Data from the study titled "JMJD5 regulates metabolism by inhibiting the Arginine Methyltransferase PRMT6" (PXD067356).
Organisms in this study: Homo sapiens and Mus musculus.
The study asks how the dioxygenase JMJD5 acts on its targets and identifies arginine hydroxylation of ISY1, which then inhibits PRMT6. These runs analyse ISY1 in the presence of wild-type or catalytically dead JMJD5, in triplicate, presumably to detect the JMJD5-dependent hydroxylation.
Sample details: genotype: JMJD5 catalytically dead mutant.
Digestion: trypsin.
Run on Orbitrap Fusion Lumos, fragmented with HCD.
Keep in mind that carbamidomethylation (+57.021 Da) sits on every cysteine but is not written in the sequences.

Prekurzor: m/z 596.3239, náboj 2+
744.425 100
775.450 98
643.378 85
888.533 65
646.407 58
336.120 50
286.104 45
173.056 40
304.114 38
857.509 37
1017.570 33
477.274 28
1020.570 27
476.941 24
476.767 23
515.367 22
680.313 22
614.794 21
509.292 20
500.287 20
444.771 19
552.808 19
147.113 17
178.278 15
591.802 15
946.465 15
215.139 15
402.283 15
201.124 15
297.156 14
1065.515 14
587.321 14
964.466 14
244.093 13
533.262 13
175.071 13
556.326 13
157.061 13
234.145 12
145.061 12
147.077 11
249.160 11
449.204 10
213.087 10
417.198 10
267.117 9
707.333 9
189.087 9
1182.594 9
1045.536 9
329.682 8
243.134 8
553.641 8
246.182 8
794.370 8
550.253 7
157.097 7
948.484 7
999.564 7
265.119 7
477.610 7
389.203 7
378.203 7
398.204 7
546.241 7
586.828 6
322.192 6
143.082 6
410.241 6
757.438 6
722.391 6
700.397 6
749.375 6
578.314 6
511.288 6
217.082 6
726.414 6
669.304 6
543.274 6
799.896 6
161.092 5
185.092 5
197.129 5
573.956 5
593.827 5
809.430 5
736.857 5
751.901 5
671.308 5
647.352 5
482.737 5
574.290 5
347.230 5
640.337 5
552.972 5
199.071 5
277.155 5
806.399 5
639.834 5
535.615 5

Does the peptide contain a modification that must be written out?
The answer is no.

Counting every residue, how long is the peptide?
Peptide length = 10 residues.

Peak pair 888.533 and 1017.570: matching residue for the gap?
Measured gap 129.037 versus residue mass 129.043: a match to glutamate (E).

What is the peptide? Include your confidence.
SSELEMLRVK [0.99]

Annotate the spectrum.
a2 147.077
y1 147.113
b2-H2O 157.061
b2 175.071
y2 246.182
b3-H2O 286.104
b3 304.114
a4 389.203
y3 402.283
b4 417.198
y7++ 444.771
y8-H2O++ 500.287
y8++ 509.292
y4 515.367
b5 546.241
y9++ 552.808
p-H2O++ 587.321
y5 646.407
y6-H2O 757.438
y6 775.450
y7 888.533
b8 946.465
y8-H2O 999.564
y8 1017.570
b9 1045.536

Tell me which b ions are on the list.
b2, b3, b4, b5, b8 and b9.

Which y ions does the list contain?
y1, y2, y3, y4, y5, y6, y7, y8 and y9.

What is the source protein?
Leucine zipper protein 1 (LUZP1, Q86V48, Homo sapiens), residues 152 to 161 (not unique: other genes encoding it, 1).

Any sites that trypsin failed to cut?
1 left uncut: after R8.